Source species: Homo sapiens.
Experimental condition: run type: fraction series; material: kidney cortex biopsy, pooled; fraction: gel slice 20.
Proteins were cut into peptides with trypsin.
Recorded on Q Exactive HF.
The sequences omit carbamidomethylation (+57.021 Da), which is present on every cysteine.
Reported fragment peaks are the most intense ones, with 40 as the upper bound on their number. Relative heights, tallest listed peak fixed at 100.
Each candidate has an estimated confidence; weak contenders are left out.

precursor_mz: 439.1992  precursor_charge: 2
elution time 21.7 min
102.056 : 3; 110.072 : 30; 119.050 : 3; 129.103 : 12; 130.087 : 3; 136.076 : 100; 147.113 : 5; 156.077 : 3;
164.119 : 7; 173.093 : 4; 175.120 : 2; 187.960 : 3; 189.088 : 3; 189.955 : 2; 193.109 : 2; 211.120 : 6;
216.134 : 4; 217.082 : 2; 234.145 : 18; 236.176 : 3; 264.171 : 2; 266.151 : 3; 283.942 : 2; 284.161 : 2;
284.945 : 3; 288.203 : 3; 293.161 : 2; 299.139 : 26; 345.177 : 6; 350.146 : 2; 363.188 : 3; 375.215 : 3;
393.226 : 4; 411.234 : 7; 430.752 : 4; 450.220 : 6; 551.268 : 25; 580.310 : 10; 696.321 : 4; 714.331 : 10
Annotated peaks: y1 147.113 | y2 234.145 | y3 363.188 | y4 450.220 | y5 551.268 | y6 714.331 | y1-H2O 129.103 | y1-NH3 130.087 | y2-H2O 216.134 | y3-H2O 345.177 | y6-H2O 696.321 | a2 299.139 | int(TS) 189.088 | int(SE) 217.082 | immonium E 102.056 | immonium Y 136.076
Leading candidate: YYTSESK - almost certain
Modifications: none
Calculated monoisotopic mass: 876.3865 Da
Share of listed intensity explained: 67%
From protein: Cytochrome b5 type B (CYB5B, O43169)
Organism: Homo sapiens
Order not fixed by the main ion series: none